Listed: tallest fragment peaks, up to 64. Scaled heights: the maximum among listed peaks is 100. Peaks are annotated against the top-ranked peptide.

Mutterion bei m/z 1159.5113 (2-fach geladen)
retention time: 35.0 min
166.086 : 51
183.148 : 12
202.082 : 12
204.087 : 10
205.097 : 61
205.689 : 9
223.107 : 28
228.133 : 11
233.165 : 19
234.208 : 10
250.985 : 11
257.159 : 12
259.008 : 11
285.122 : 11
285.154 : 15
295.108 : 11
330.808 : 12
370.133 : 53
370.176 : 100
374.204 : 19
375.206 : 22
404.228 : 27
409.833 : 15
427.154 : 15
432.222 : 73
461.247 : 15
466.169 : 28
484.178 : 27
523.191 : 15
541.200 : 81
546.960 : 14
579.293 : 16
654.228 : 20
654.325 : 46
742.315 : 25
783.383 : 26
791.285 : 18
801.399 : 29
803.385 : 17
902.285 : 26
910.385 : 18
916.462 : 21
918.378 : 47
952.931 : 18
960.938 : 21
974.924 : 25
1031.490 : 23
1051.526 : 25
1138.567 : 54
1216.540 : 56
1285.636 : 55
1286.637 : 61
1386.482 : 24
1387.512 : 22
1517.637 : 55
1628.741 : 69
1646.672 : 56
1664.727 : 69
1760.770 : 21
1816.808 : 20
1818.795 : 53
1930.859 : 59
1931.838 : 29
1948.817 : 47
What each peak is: 166.086 y1+; 223.107 y2+; 370.176 y3+; 654.325 y7+; 801.399 y8+; 1051.526 y10+; 1138.567 y11+; 1285.636 y12+; 1816.808 y17+; 1930.859 y19+; 1517.637 b16+; 1664.727 b17+; 918.378 b20++; 1948.817 b21+; 974.924 b21++; 205.097 y2-H2O+; 370.133 b5-H2O+; 427.154 b6-H2O+; 484.178 b7-H2O+; 541.200 b8-H2O+; 902.285 b11-H2O+; 1646.672 b17-H2O+; 202.082 internal GSG; 228.133 internal GGL; 285.154 internal GGGL; 1286.637 y12+ isotope
First choice: EGSGGGGGMDDIFSHIFGGGLFGF (highly likely, 90%)
Chemical formula: C104H144N26O33S
Precursor mass error: -1.3 ppm
Protein match: DnaJ homolog subfamily A member 2 (DNAJA2, O60884)
Order not fixed by the main ion series: E1-G5, G8-I12, H15-I16

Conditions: This sample is of Homo sapiens origin. The sample: strain: HEK293T; material: virus-like particles; genotype: GAG-TANK bait. Fragment ions were generated by HCD.